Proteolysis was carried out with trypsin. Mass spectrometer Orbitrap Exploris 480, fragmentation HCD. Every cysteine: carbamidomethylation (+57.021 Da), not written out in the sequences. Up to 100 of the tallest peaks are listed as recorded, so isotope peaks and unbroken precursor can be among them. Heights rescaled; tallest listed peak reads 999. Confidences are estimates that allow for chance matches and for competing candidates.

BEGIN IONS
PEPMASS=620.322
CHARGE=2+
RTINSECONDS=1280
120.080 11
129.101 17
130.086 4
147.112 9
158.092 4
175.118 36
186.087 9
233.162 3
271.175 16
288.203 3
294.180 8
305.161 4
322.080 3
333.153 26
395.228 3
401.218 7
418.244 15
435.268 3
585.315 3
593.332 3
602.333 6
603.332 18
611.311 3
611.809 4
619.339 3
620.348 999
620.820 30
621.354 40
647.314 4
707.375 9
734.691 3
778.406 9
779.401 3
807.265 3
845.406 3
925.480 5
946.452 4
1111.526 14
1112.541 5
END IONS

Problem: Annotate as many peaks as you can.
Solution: y1 147.112, y2 294.180, y3 395.228, y5 593.332, y7 707.375, y8 778.406, y9 925.480, y11 1111.526, b7 647.314, b9 845.406, b10 946.452, y1-H2O 129.101, y1-NH3 130.086, parent-H2O^2 611.311, parent-NH3^2 611.809, internal-AGG 186.087, internal-FAGG 333.153, imm. F 120.080

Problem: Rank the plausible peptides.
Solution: KGEFAGGPTTFK (confidence 0.99)

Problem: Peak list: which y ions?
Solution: y1, y2, y3, y5, y7, y8, y9 and y11.

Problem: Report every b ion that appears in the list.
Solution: b7, b9 and b10.

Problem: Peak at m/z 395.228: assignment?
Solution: Ion: y3. m/z: 395.228. Corresponds to the last 3 residues (TFK), charge 1+.